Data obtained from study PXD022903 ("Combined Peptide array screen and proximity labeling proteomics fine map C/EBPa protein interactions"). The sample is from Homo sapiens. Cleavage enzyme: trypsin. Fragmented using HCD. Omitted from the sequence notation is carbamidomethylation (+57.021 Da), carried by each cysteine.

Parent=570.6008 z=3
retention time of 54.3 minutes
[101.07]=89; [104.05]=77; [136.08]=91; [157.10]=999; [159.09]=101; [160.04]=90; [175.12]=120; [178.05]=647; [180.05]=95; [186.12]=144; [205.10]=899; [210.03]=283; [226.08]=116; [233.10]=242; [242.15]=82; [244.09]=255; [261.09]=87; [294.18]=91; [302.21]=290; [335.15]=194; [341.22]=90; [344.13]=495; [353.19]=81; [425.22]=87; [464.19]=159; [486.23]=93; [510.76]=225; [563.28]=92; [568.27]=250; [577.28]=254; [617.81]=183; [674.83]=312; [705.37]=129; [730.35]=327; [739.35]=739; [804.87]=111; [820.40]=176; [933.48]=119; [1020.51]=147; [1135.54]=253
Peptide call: TMENVDSLDKLECR
Probability: 0.99
Monoisotopic mass: 1708.7760 Da
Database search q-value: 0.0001
Protein's organism: Homo sapiens
Neutral mass: 1708.781 Da
Fragment assignments: 104.05 = immonium M; 175.12 = y1; 205.10 = a2; 226.08 = int(EN-H2O); 233.10 = b2; 244.09 = int(EN); 261.09 = int(ME); 335.15 = y2; 353.19 = y5^2+; 464.19 = y3; 510.76 = y8^2+; 568.27 = y9^2+; 577.28 = y4; 617.81 = y10^2+; 674.83 = y11^2+; 705.37 = y5; 730.35 = y12-H2O^2+; 739.35 = y12^2+; 804.87 = y13^2+; 820.40 = y6; 933.48 = y7; 1020.51 = y8; 1135.54 = y9